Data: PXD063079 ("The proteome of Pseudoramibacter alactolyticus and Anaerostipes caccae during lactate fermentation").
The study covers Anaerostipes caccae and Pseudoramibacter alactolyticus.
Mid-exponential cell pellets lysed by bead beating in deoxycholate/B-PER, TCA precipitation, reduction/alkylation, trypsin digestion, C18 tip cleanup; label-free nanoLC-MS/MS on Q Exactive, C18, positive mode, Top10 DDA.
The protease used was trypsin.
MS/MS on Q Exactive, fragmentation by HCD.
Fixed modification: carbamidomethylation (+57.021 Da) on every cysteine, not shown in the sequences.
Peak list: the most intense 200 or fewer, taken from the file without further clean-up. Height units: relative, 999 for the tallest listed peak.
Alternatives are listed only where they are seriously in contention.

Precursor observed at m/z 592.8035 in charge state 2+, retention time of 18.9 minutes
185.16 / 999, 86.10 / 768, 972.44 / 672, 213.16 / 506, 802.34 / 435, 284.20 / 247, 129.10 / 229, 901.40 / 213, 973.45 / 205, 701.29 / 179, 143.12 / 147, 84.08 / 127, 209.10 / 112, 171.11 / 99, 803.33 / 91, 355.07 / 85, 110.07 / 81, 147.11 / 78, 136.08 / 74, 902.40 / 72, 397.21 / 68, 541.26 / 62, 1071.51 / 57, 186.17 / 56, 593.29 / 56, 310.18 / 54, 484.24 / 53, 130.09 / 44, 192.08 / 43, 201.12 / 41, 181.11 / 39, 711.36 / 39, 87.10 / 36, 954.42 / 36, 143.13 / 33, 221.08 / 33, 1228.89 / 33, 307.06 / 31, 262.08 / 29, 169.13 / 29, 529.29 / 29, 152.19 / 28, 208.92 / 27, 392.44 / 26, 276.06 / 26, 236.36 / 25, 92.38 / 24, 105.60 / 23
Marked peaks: 185.16 [a2], 86.10 [imm. L/I], 972.44 [y9], 213.16 [b2], 802.34 [y7], 284.20 [b3], 129.10 [y1-H2O], 901.40 [y8], 973.45 [y9 13C], 701.29 [y6], 143.12 [VA-CO internal], 84.08 [imm. K-NH3], 171.11 [VA internal], 803.33 [y7 13C], 147.11 [y1], 136.08 [imm. Y], 902.40 [y8 13C], 397.21 [y3], 541.26 [y5], 1071.51 [y10], 186.17 [a2 13C], 310.18 [y2], 484.24 [y4], 130.09 [y1-NH3], 201.12 [VT internal], 87.10 [imm. L/I 13C], 954.42 [y9-H2O], 262.08 [TC internal]
Sequence: LVAVTCGSSYK, 99%
Chemical formula: C51H85N13O17S
Calculated mass: 1183.5907 Da
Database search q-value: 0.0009
Protein: Elongation factor G (fusA, E6MHN5)
Protein positions: 253-263
Protein's organism: Pseudoramibacter alactolyticus
Measured neutral mass: 1183.592 Da